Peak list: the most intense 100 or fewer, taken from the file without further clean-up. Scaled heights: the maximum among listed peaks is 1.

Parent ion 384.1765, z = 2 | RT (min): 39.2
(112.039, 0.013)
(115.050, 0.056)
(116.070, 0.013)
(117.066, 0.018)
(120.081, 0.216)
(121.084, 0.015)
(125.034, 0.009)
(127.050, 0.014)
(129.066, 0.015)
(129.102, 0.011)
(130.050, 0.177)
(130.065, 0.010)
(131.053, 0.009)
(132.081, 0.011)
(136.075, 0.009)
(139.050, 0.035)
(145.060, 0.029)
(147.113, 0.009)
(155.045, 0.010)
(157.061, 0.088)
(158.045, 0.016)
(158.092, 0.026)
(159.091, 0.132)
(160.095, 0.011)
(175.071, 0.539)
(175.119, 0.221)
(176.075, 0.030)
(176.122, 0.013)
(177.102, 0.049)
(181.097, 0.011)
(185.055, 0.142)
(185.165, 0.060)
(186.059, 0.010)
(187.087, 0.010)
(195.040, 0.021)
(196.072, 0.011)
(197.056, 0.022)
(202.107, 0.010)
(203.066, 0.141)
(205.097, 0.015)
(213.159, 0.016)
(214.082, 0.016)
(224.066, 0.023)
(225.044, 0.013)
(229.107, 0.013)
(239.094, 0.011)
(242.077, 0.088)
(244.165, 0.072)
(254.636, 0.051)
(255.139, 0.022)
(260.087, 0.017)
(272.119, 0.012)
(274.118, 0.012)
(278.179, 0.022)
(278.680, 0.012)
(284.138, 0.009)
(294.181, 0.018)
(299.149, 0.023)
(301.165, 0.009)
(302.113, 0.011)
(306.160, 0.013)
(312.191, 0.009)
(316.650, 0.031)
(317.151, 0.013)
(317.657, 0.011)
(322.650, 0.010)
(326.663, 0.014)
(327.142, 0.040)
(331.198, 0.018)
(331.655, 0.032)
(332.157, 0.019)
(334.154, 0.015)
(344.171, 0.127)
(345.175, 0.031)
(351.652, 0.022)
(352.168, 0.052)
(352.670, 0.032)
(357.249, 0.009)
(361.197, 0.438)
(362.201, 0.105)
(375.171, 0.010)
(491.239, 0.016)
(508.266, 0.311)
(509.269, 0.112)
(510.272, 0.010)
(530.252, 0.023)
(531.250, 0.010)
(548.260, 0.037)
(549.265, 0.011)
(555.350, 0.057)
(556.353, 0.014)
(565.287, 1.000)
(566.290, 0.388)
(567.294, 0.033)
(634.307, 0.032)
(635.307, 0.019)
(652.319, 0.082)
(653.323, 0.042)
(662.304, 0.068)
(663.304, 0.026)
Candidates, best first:
* DSGFWR: high
Formula: C35H46N10O10
Theoretical neutral mass: 766.3398 Da
Precursor mass error: -1.8 ppm
Protein match: Chondroitin sulfate N-acetylgalactosaminyltransferase 2 (CSGALNACT2, Q8N6G5)
Protein's organism: Homo sapiens
Order not fixed by the main ion series: none
Assigned peaks:
internal SG-CO: 117.066
F immonium: 120.081
F immonium M+1: 121.084
internal SG-H2O: 127.050
internal SG: 145.060
y(1)-NH3: 158.092
W immonium: 159.091
W immonium M+1: 160.095
a(2): 175.071
y(1): 175.119
a(2) M+1: 176.075
y(1) M+1: 176.122
internal GF-CO: 177.102
b(2)-H2O: 185.055
b(2)-H2O M+1: 186.059
b(2): 203.066
internal GF: 205.097
b(3)-H2O: 242.077
b(3): 260.087
internal FW-CO: 306.160
y(5)(2+): 326.663
internal FW: 334.154
y(2)-NH3: 344.171
y(2)-NH3 M+1: 345.175
y(2): 361.197
y(2) M+1: 362.201
precursor-H2O(2+): 375.171
y(3)-NH3: 491.239
y(3): 508.266
y(3) M+1: 509.269
y(3) M+2: 510.272
y(4)-NH3: 548.260
y(4)-NH3 M+1: 549.265
y(4): 565.287
y(4) M+1: 566.290
y(4) M+2: 567.294
y(5)-H2O: 634.307
y(5)-H2O M+1: 635.307
y(5): 652.319
y(5) M+1: 653.323

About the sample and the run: Organism of origin: Homo sapiens. Proteins were cut into peptides with trypsin. The data were collected using HCD fragmentation.